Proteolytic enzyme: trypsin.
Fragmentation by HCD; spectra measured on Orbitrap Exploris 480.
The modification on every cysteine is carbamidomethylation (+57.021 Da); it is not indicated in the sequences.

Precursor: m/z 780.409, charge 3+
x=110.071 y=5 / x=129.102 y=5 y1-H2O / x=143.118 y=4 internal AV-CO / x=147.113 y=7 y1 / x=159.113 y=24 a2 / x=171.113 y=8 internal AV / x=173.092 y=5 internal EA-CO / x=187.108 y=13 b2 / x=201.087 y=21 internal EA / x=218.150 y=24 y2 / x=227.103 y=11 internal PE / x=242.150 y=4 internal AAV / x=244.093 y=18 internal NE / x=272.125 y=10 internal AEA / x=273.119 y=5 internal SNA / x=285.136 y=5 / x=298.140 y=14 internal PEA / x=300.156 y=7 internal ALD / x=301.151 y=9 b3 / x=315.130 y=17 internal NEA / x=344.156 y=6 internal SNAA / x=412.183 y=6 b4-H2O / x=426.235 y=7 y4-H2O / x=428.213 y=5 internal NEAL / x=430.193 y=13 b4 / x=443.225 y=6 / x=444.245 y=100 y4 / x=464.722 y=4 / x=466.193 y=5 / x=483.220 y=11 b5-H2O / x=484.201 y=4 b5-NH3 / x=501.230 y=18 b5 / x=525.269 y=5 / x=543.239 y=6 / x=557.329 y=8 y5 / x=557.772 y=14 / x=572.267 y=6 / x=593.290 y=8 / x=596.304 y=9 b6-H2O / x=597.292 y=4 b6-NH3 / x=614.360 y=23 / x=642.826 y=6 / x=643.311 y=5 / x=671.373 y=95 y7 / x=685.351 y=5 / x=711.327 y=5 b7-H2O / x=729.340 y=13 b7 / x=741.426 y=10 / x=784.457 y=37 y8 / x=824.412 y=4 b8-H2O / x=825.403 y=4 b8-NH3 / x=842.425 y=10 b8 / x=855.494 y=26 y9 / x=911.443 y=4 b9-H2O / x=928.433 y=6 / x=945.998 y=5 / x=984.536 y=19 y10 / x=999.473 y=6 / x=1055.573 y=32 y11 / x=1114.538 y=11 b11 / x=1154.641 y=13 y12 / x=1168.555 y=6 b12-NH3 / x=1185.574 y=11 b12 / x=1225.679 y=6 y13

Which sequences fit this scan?
SVNEALDISNAAVAEALGGLPEAK (confidence 99%)

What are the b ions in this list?
b2, b3, b4, b5, b7, b8, b11 and b12.

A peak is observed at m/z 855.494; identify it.
The peak at m/z 855.494 is assigned to y9, which represents the last 9 residues (ALGGLPEAK), charge 1+.